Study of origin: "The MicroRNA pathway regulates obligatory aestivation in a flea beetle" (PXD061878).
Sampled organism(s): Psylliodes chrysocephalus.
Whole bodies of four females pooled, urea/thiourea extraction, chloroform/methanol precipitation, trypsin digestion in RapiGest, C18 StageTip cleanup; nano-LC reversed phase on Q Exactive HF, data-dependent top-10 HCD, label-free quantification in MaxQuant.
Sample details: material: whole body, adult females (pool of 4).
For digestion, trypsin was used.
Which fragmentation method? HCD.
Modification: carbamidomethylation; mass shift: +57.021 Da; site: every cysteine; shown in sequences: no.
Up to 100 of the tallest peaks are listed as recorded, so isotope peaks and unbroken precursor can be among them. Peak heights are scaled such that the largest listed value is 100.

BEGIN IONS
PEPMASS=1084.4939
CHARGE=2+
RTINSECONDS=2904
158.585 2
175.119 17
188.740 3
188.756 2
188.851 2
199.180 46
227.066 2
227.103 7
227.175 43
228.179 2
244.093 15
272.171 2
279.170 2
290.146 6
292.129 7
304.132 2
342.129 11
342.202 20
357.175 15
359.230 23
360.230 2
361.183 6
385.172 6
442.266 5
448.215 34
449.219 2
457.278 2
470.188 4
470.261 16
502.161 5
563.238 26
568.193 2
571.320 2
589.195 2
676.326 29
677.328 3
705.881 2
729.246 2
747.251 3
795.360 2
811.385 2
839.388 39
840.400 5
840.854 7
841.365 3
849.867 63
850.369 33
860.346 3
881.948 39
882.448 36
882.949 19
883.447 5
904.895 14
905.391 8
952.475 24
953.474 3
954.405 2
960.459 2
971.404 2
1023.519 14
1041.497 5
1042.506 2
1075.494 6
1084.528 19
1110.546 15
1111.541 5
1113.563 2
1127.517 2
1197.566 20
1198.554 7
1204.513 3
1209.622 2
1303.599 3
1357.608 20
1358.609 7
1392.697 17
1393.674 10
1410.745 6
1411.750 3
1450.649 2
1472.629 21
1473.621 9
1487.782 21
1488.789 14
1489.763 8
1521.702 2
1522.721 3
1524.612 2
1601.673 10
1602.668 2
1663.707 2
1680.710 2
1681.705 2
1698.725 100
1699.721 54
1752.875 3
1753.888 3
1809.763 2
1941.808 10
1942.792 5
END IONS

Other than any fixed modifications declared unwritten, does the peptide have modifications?
Negative.

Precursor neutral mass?
It is 2166.973 Da, since (m/z − 1.00728) × 2 gives that value.

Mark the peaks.
1698.725 y(15), 849.867 y(15)²⁺, 1699.721 y(15) isotope, 199.180 a(2), 227.175 b(2), 839.388 y(7), 448.215 y(4), 850.369 y(15)²⁺ isotope, 676.326 y(6), 563.238 y(5), 952.475 y(8), 1472.629 y(13), 342.202 b(3), 1357.608 y(12), 1197.566 y(11), 175.119 y(1), 470.261 b(4), 1110.546 y(10), 244.093 internal-DQ, 357.175 internal-IDQ, 1023.519 y(9), 904.895 y(16)-H2O²⁺, 342.129 internal-PED, 1941.808 y(17), 1601.673 y(14), 1473.621 y(13) isotope, 905.391 y(16)-H2O²⁺ isotope, 227.103 internal-PE, 840.854 y(15)-H2O²⁺, 1358.609 y(12) isotope, 290.146 y(2), 361.183 y(3), 1075.494 precursor-H2O²⁺, 502.161 internal-PEDC, 1111.541 y(10) isotope, 442.266 a(4), 470.188 internal-DQPE, 953.474 y(8) isotope, 677.328 y(6) isotope, 1809.763 y(16)-NH3, 971.404 b(8), 1681.705 y(15)-NH3, 1602.668 y(14) isotope, 811.385 b(7), 449.219 y(4) isotope, 228.179 b(2) isotope, 1680.710 y(15)-H2O, 589.195 internal-PEDCS

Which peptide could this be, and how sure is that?
IIDQPEDCSSALYLDSADR - confident

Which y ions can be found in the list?
y1, y2, y3, y4, y5, y6, y7, y8, y9, y10, y11, y12, y13, y14, y15 and y17.

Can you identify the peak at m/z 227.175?
At m/z 227.175: b(2), corresponding to the first 2 residues (II), charge 1+.

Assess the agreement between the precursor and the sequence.
The m/z should be 1084.4942 in theory, so the error is -0.3 ppm.